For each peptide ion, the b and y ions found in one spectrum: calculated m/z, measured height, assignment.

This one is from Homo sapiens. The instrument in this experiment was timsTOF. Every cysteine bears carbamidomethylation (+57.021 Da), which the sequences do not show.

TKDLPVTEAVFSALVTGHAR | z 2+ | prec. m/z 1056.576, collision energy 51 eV
<pre>
383.215; 65 y3
458.261; 100 b4
541.284; 51 y5
640.353; 59 y6
654.382; 64 b6
755.430; 51 b7
824.474; 17 y8
884.472; 55 b8
911.506; 41 y9
955.509; 17 b9
1058.574; 35 y10
1157.643; 20 y11
1357.722; 29 y13
1458.770; 32 y14
</pre>

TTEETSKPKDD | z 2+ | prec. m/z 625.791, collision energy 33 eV
<pre>
332.145; 19 b3
461.188; 55 b4
649.268; 61 b6
689.346; 68 y6
790.394; 100 y7
919.437; 38 y8
1048.479; 52 y9
</pre>

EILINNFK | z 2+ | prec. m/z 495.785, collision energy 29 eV
<pre>
294.181; 28 y2
583.345; 37 b5
635.351; 100 y5
748.435; 49 y6
861.519; 35 y7
</pre>

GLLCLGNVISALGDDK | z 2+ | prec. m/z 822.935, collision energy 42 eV
<pre>
262.140; 45 y2
284.197; 67 b3
377.167; 54 y3
434.188; 52 y4
444.228; 18 b4
547.272; 52 y5
557.312; 87 b5
614.333; 67 b6
618.309; 40 y6
705.341; 48 y7
728.376; 23 b7
818.425; 46 y8
827.444; 38 b8
917.494; 38 y9
1031.537; 39 y10
1088.558; 100 y11
1361.673; 90 y13
</pre>

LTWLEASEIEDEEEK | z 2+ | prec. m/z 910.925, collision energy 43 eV
<pre>
215.139; 46 b2
401.218; 61 b3
405.198; 68 y3
514.302; 21 b4
643.345; 78 b5
649.268; 67 y5
714.382; 60 b6
778.310; 100 y6
801.414; 50 b7
891.394; 58 y7
930.457; 28 b8
1020.437; 26 y8
1107.469; 90 y9
1178.506; 28 y10
1307.548; 25 y11
1420.633; 72 y12
</pre>

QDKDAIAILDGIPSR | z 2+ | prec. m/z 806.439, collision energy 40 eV
<pre>
244.093; 54 b2
359.204; 68 y3
472.288; 52 y4
487.215; 30 b4
529.309; 61 y5
558.252; 39 b5
644.336; 100 y6
671.336; 44 b6
742.373; 39 b7
757.420; 55 y7
870.504; 63 y8
941.541; 31 y9
968.541; 19 b9
1054.625; 19 y10
1083.568; 29 b10
1125.663; 47 y11
1240.690; 35 y12
1253.674; 29 b12
1483.812; 35 y14
</pre>